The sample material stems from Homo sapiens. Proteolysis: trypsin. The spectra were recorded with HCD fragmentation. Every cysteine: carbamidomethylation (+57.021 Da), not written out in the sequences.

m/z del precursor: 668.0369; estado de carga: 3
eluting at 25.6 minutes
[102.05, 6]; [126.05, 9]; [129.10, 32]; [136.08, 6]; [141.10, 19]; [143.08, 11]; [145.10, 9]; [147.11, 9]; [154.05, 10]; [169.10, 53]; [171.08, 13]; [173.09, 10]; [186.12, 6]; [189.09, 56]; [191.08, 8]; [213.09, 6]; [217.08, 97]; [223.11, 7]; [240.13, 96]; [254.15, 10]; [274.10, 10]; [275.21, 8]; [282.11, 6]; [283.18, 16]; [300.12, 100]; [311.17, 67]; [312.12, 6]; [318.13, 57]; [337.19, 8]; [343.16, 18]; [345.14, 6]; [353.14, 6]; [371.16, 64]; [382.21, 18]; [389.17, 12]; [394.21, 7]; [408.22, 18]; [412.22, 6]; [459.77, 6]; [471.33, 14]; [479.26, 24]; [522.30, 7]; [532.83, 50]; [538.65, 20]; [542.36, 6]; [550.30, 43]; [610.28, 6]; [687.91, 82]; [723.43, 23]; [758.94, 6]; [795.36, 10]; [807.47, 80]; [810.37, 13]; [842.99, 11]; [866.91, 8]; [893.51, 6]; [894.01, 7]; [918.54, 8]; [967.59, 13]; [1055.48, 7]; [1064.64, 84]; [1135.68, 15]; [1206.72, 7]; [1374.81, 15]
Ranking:
#1 SETAPAAPAAAPPAEKAPVKK (confidence 99%)
Share of listed intensity explained: 80% | Cleavages seen: 14 of 20 | Protein: Histone H1.2 (H1-2, P16403) | Location: 2-22 | Observed mass: 2001.089 Da
Marked peaks:
b3-H2O+: 300.12
b2+: 217.08
int APA: 240.13
y10+: 1064.64
y14++: 687.91
y17++: 807.47
int APAA: 311.17
b4-H2O+: 371.16
b3+: 318.13
a2+: 189.09
int AP: 169.10
y10++: 532.83
y1-H2O+: 129.10
int PAAPAA: 479.26
y15++: 723.43
int AP-CO: 141.10
int PAAPA: 408.22
y14+: 1374.81
y11+: 1135.68
y4+: 471.33
y9+: 967.59
b4+: 389.17
int AA: 143.08
y18++: 842.99
int TA: 173.09
y1+: 147.11
int TA-CO: 145.10
y2+: 275.21
int PAAP: 337.19
y19++ isotope: 894.01
y12+: 1206.72
b7-H2O+: 610.28
y16++: 758.94
immonium E: 102.05
y5+: 542.36
y19++: 893.51